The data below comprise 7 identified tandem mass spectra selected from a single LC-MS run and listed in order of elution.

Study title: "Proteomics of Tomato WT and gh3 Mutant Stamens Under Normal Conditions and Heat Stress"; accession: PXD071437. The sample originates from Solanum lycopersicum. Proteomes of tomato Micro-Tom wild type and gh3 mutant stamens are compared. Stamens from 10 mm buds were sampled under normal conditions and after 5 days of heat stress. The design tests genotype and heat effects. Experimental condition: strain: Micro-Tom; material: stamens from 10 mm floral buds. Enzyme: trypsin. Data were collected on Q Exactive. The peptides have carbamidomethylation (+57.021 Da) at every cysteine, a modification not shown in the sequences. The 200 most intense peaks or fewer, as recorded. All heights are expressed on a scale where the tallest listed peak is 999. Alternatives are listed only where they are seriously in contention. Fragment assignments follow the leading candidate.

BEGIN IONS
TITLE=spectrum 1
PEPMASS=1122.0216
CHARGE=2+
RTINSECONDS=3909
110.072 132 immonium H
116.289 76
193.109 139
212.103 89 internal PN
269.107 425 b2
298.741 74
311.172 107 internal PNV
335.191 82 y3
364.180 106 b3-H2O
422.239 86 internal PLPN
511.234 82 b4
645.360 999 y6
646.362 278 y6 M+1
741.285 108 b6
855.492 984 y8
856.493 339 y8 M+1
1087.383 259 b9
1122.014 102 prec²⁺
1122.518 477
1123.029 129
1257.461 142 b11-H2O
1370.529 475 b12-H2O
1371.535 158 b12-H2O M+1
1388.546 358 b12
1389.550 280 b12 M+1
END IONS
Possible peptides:
- HMIEDDCADTSIPLPNVTSK 90%
Chemical formula: C93H151N25O35S2 | Theoretical neutral mass: 2242.0246 Da | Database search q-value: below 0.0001 | Protein's organism: Solanum lycopersicum | Neutral mass: 2242.029 Da

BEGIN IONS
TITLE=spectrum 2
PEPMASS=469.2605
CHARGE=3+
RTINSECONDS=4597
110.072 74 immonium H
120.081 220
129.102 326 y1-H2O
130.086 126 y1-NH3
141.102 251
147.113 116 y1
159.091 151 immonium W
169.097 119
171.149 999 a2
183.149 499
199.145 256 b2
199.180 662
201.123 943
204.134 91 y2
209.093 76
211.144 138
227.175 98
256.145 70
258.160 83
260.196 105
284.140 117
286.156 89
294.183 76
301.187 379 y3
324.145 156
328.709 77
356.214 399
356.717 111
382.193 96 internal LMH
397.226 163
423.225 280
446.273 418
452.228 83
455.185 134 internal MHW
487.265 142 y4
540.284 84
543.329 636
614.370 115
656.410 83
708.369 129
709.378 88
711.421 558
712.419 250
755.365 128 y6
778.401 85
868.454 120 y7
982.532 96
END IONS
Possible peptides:
- VVEPILMHWPGK 99%
Chemical formula: C67H104N16O15S | Theoretical neutral mass: 1404.7588 Da | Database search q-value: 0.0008 | Neutral mass: 1404.760 Da

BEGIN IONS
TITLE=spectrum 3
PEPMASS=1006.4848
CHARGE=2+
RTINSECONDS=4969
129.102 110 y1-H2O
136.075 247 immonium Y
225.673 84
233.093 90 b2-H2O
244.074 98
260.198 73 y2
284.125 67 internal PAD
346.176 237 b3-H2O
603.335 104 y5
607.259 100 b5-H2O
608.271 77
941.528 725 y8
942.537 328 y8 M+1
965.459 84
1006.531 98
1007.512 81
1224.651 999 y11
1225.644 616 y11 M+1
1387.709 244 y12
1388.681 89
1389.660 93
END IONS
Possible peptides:
- YSLCTYPADPLQEVDLK 90%
Chemical formula: C90H138N20O30S | Theoretical neutral mass: 2010.9608 Da | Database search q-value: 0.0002 | Protein's organism: Solanum lycopersicum | Neutral mass: 2010.955 Da

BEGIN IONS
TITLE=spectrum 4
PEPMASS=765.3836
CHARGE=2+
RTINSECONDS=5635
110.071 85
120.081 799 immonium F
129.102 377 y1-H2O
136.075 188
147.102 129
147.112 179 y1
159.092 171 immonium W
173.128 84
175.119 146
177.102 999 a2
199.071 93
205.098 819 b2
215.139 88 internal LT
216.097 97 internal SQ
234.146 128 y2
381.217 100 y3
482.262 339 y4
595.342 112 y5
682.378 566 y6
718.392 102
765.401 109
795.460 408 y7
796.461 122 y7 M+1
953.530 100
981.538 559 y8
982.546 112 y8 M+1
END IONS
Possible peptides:
- GFESQWLSLTFSK 99%
Chemical formula: C72H104N16O21 | Theoretical neutral mass: 1528.7562 Da | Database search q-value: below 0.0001 | Protein's organism: Solanum lycopersicum | Neutral mass: 1528.753 Da

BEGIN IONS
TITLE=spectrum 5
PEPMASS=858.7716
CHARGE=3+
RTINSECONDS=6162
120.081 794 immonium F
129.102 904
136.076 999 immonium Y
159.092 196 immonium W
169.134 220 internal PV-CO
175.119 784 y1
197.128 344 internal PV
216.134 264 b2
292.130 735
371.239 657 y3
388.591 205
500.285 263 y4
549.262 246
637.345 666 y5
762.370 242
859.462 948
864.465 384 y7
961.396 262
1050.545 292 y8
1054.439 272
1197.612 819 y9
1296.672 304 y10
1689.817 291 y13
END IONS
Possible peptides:
- SKDGGLDVIETYVFWNLHEPVR 90%
Chemical formula: C118H176N30O35 | Theoretical neutral mass: 2573.2914 Da | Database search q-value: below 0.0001 | Protein's organism: Solanum lycopersicum | Neutral mass: 2573.293 Da

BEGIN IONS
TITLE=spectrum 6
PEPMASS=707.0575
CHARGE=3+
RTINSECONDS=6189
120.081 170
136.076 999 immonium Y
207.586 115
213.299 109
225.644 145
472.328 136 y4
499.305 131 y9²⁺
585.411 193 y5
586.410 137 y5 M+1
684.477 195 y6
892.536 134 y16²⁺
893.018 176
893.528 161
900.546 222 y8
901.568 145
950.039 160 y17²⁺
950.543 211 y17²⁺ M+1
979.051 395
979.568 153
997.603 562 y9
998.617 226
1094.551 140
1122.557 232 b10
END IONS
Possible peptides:
- YGDGYSRPLLPSEVLAILR 90%
Chemical formula: C97H155N25O28 | Theoretical neutral mass: 2118.1473 Da | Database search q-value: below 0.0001 | Protein's organism: Solanum lycopersicum | Neutral mass: 2118.151 Da

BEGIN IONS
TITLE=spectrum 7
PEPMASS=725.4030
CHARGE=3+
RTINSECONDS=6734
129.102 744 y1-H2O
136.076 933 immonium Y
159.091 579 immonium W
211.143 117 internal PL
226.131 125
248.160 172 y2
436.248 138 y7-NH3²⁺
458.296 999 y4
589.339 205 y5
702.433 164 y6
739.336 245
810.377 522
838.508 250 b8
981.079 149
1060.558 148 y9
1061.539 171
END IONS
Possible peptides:
- IKPSLVAELYGDWIMPLTK 90%
Chemical formula: C103H164N22O27S | Theoretical neutral mass: 2173.1857 Da | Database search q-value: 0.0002 | Protein's organism: Solanum lycopersicum | Neutral mass: 2173.187 Da